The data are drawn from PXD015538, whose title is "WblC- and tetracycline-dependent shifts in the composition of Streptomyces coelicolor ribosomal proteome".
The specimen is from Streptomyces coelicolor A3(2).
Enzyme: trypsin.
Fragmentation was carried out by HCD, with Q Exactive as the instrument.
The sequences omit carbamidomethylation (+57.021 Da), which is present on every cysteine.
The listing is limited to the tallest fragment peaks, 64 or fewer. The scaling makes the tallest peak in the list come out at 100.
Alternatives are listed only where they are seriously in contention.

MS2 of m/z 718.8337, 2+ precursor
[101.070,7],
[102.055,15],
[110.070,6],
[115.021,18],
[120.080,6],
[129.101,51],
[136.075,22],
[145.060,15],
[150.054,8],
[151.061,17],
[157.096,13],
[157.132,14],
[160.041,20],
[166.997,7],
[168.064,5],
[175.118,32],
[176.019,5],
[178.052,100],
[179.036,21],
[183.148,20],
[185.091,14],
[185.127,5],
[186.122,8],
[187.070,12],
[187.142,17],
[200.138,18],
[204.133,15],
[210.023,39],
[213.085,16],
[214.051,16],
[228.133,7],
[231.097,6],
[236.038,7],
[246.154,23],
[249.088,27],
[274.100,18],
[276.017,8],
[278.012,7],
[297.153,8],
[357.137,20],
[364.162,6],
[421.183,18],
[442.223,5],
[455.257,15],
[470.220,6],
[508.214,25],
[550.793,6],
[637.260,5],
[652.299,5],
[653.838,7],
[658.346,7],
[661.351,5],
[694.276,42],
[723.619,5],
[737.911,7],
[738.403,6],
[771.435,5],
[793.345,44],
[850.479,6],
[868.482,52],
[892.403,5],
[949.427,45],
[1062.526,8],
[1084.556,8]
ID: SGETLGVVGESGCGK
How sure: 99%
Modifications: only the fixed ones; Calculated monoisotopic mass: 1435.6613 Da; Precursor error: -5.9 ppm; Cleavages seen: 12 of 14; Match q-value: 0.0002; From protein: Oligopeptide ABC transporter ATP-binding protein (SCO5480, O86575); Observed mass: 1435.653 Da; Residues the ladder does not order: S1-G2, G14-K15
Ions assigned:
[101.070,7] (n/a),
[102.055,15] (imm(E)),
[110.070,6] (n/a),
[115.021,18] (n/a),
[120.080,6] (n/a),
[129.101,51] (y1-H2O),
[136.075,22] (n/a),
[145.060,15] (b2),
[150.054,8] (n/a),
[151.061,17] (n/a),
[157.096,13] (n/a),
[157.132,14] (n/a),
[160.041,20] (n/a),
[166.997,7] (n/a),
[168.064,5] (n/a),
[175.118,32] (n/a),
[176.019,5] (n/a),
[178.052,100] (n/a),
[179.036,21] (n/a),
[183.148,20] (n/a),
[185.091,14] (n/a),
[185.127,5] (n/a),
[186.122,8] (y2-H2O),
[187.070,12] (n/a),
[187.142,17] (n/a),
[200.138,18] (n/a),
[204.133,15] (y2),
[210.023,39] (n/a),
[213.085,16] (n/a),
[214.051,16] (n/a),
[228.133,7] (n/a),
[231.097,6] (n/a),
[236.038,7] (n/a),
[246.154,23] (n/a),
[249.088,27] (n/a),
[274.100,18] (b3),
[276.017,8] (n/a),
[278.012,7] (n/a),
[297.153,8] (n/a),
[357.137,20] (b4-H2O),
[364.162,6] (y3),
[421.183,18] (y4),
[442.223,5] (n/a),
[455.257,15] (n/a),
[470.220,6] (b5-H2O),
[508.214,25] (y5),
[550.793,6] (n/a),
[637.260,5] (y6),
[652.299,5] (n/a),
[653.838,7] (n/a),
[658.346,7] (n/a),
[661.351,5] (n/a),
[694.276,42] (y7),
[723.619,5] (n/a),
[737.911,7] (n/a),
[738.403,6] (n/a),
[771.435,5] (n/a),
[793.345,44] (y8),
[850.479,6] (n/a),
[868.482,52] (n/a),
[892.403,5] (y9),
[949.427,45] (y10),
[1062.526,8] (y11),
[1084.556,8] (n/a)